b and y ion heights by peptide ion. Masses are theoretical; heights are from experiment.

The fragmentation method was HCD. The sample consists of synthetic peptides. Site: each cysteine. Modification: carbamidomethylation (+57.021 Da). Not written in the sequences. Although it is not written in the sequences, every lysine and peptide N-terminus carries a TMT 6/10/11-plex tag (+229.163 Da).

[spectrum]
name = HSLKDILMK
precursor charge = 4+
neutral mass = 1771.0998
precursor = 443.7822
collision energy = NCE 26
m/e|INTENSITY [%]|ion
227.634|1|b2++
254.162|4|y2++
284.176|1|b3++
308.873|6|b4+++
310.704|3|y3++
347.215|100|b5+++
367.229|4|b1
376.276|37|y1
384.910|28|b6+++
422.604|9|b7+++
454.261|3|b2
462.805|6|b4++
507.316|79|y2
520.319|59|b5++
576.861|47|b6++
603.388|5|y6++
620.400|27|y3
633.403|18|b7++
733.484|2|y4
848.511|1|y5

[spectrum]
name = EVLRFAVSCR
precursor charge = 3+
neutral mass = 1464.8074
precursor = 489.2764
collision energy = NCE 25
m/e|INTENSITY [%]|ion
175.119|37|y1
261.129|5|y4++
335.150|5|y2
359.213|22|b1
364.237|100|b4++
370.181|9|y6++
422.182|37|y3
437.771|11|b5++
458.281|35|b2
473.290|18|b6++
521.250|45|y4
522.824|44|b7++
554.308|39|y9++
566.340|52|b8++
592.287|36|y5
646.355|71|b9++
739.356|74|y6

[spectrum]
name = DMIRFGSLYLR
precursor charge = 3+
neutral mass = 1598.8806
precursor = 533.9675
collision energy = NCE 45
m/e|INTENSITY [%]|ion
175.119|93|y1
288.203|10|y2
345.197|100|b1
373.215|7|b4++
451.266|14|y3
476.238|61|b2
506.290|4|y8++
518.776|30|b7++
562.832|2|y9++
564.350|9|y4
575.318|16|b8++
589.322|13|b3
628.353|29|y10++
651.382|12|y5
656.850|8|b9++
708.404|33|y6
713.392|3|b10++
855.472|33|y7